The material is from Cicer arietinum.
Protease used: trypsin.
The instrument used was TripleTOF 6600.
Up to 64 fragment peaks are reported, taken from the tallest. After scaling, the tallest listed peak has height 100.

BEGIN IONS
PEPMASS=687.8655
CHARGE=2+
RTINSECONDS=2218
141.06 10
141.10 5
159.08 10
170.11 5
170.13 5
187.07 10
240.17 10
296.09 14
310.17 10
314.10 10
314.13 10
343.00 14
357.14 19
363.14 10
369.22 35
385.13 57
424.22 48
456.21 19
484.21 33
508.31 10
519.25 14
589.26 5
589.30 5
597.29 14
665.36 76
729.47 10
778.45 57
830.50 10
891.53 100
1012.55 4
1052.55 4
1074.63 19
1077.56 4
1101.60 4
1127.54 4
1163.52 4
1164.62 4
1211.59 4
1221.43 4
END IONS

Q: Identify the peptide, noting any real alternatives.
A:
#1 (pyro)-QSDAVLLGAIGGYK - 99%

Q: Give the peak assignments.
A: {"b3-H2O": 296.09, "y2": 310.17, "b3": 314.10, "a4": 357.14, "b4": 385.13, "y4": 424.22, "a5": 456.21, "b5": 484.21, "b6": 597.29, "y7": 665.36, "y8": 778.45, "y9": 891.53, "b13-NH3": 1211.59}